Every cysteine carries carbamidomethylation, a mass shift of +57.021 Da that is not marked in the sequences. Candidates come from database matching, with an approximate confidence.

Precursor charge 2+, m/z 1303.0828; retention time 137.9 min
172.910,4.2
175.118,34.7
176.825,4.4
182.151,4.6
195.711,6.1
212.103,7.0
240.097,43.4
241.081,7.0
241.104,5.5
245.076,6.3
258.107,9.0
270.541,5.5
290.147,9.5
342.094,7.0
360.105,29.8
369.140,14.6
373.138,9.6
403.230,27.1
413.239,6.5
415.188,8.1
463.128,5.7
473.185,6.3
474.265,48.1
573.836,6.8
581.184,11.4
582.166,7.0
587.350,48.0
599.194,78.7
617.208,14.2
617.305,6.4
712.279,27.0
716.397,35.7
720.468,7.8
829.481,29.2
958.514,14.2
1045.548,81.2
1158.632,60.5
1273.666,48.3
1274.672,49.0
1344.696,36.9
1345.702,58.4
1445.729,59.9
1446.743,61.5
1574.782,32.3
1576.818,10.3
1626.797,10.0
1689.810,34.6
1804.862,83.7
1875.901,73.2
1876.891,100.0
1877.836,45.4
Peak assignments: 175.118 y1; 290.147 y2; 403.230 y3; 474.265 y4; 587.350 y5; 716.397 y6; 829.481 y7; 958.514 y8; 1045.548 y9; 1158.632 y10; 1273.666 y11; 1344.696 y12; 1445.729 y13; 1574.782 y14; 1689.810 y15; 1804.862 y16; 1875.901 y17; 258.107 b2; 617.208 b5; 240.097 b2-H2O; 241.081 b2-NH3; 369.140 b3-H2O; 599.194 b5-H2O; 712.279 b6-H2O; 245.076 internal-ED; 342.094 internal-EDD-H2O; 360.105 internal-EDD; 413.239 internal-LALD; 473.185 internal-EDDL; 1274.672 y11 iso1; 1345.702 y12 iso1; 1446.743 y13 iso1; 1876.891 y17 iso1
Peptide call: EQEDDLADDETADISELELALDR [confident]
Elemental formula: C106H169N27O49; Explained intensity: 88%; Cleavages seen: 19 of 22; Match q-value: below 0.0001; Protein: histidine kinase (phoR, Q6MP47); Protein's organism: Bdellovibrio bacteriovorus; Precursor neutral mass: 2604.151 Da

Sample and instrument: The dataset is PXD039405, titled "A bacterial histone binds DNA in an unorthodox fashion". Sample details: organism: Bdellovibrio bacteriovorus; material: cells; extract: whole cell extract; method: Q Exactive, HCD, 120 min gradient. Peptides were generated by digestion with trypsin. Note that fragmentation was by HCD.